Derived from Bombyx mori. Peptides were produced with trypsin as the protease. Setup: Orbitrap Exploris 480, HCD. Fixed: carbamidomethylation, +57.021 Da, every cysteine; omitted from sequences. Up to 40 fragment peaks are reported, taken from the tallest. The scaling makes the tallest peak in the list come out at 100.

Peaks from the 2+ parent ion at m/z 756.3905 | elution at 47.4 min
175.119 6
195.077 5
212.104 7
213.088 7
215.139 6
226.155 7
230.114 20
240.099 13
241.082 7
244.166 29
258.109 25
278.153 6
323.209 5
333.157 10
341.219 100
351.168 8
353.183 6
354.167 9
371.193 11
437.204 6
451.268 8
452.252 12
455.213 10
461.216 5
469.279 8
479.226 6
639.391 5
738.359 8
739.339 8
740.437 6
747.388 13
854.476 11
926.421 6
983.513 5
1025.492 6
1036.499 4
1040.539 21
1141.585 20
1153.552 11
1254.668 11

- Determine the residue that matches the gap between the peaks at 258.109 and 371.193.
  A residue mass of 113.084, that of leucine or isoleucine (L/I), matches the observed gap of 113.084.

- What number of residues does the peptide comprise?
  Residues: 14.

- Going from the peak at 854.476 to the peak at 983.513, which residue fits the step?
  The distance between the peaks is 129.037, which fits the residue mass of glutamate (E), 129.043.

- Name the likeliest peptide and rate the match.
    QELTGENTAVQPPK	near certain

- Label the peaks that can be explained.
  215.139: LT internal
226.155: y2-H2O
230.114: a2
240.099: b2-H2O
241.082: b2-NH3
244.166: y2
258.109: b2
323.209: y3-H2O
341.219: y3
353.183: b3-H2O
354.167: b3-NH3
371.193: b3
451.268: y4-H2O
452.252: y4-NH3
455.213: b4-NH3
469.279: y4
740.437: y7
747.388: prec-H2O^2
854.476: y8
926.421: b9-H2O
983.513: y9
1025.492: b10-H2O
1040.539: y10
1141.585: y11
1153.552: b11-H2O
1254.668: y12

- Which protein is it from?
  Pyruvate carboxylase (A0A8R2GAI3), residues 552 to 565 (not unique: other genes encoding it, 1).